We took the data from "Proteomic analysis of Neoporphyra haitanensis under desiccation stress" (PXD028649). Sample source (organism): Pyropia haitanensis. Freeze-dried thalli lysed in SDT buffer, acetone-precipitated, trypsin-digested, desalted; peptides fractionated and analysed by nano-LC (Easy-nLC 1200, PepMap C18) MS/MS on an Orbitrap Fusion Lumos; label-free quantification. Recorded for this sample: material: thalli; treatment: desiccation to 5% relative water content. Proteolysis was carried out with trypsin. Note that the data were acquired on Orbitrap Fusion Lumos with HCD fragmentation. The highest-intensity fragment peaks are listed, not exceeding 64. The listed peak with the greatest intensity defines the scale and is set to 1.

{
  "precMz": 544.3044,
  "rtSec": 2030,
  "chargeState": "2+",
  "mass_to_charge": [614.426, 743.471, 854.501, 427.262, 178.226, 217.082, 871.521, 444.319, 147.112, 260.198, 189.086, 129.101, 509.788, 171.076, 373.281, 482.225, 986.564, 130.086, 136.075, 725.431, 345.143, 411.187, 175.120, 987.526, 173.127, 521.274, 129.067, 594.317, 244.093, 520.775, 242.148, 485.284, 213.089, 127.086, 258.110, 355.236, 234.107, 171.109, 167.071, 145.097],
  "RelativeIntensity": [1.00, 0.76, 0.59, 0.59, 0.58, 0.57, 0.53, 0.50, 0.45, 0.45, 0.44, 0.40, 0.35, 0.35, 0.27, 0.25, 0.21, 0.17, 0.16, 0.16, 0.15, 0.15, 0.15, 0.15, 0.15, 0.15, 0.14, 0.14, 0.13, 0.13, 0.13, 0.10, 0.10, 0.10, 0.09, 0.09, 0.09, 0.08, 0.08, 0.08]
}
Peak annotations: y1 at 147.112 | y2 at 260.198 | y3 at 373.281 | y4 at 444.319 | y6 at 614.426 | y7 at 743.471 | y8 at 871.521 | y9 at 986.564 | b2 at 217.082 | b3 at 345.143 | y1-H2O at 129.101 | y1-NH3 at 130.086 | y8-NH3 at 854.501 | y8-H2O++ at 427.262 | a2 at 189.086 | internal DQ at 244.093 | internal QE at 258.110 | internal GLAL at 355.236
Candidate sequences:
1) TDQEGLALLK 99%
PTMs: none | Elemental formula: C47H82N12O17 | Monoisotopic mass: 1086.5921 Da | Matched intensity: 66% | Cleavages seen: 8 of 9 | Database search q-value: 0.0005 | Observed mass: 1086.594 Da | Residues whose order the peaks leave open: G5-L6